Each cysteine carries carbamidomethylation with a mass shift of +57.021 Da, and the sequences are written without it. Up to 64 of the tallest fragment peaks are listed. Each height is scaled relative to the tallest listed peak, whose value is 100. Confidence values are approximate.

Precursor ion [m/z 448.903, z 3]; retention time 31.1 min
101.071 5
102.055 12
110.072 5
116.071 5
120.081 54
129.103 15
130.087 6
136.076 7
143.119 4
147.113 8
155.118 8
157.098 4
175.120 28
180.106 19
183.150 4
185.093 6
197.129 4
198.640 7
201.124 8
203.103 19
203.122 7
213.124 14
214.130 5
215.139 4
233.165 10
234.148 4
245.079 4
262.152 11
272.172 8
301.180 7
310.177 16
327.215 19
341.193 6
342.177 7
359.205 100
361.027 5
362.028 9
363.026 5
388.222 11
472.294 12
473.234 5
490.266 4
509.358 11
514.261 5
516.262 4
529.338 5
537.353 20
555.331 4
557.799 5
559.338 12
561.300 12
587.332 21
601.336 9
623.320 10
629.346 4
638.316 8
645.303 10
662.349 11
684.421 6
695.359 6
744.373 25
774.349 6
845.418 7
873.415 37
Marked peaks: 175.120 = y1; 262.152 = y2; 359.205 = y3; 180.106 = y3^2; 472.294 = y4; 601.336 = y5; 557.799 = y9^2; 623.320 = y10^2; 516.262 = b4; 629.346 = b5; 744.373 = b6; 873.415 = b7; 341.193 = y3-H2O; 342.177 = y3-NH3; 203.122 = a2; 845.418 = a7; 514.261 = internal RELD; 102.055 = E immonium
First choice: VMRELDELPSR - secure
Modifications: none
Elemental formula: C56H97N17O19S
Explained intensity: 42%
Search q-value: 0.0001
Measured neutral mass: 1343.687 Da

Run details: Experimental condition: organism: Arabidopsis thaliana; strain: Columbia; material: submerged culture medium; genotype: wild type; medium: B5 liquid medium with 1% sucrose; extract: Lys-C/trypsin digest. Proteolytic enzyme: trypsin. Run on Q Exactive, fragmented with HCD.